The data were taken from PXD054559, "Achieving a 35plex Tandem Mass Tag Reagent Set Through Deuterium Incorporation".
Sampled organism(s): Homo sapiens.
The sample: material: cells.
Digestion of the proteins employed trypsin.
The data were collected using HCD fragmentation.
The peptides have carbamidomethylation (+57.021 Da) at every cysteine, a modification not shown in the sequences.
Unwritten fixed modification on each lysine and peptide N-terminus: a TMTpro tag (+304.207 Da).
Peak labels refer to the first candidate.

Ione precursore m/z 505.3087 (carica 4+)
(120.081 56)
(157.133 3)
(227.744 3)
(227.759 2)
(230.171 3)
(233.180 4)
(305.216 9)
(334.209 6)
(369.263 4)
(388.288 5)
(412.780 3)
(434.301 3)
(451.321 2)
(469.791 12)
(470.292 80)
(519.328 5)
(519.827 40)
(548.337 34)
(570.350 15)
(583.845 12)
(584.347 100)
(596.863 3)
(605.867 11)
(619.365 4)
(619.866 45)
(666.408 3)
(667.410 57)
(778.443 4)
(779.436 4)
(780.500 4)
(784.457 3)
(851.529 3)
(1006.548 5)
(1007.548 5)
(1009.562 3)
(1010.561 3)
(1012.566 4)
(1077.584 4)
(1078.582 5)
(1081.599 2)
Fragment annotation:
  120.081 imm(F)
  305.216 tag ion
  334.209 y3++
  369.263 b1++
  412.780 b2++
  451.321 y1
  470.292 b3++
  519.827 b4++
  584.347 b5++
  619.866 b6++
  667.410 y3
  780.500 y4
  784.457 b9++
  851.529 y5
Matches:
1. KSDVEAIFS[Dehydrated]K (fairly confident, 90%)
Modifications: dehydration on S9
Molecular formula: C74[13C]21H155N15[15N]6O25
Calculated monoisotopic mass: 2017.2030 Da
Mass error: +1.4 ppm
Backbone bonds with an ion: 8 of 9
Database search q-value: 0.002
Precursor neutral mass: 2017.206 Da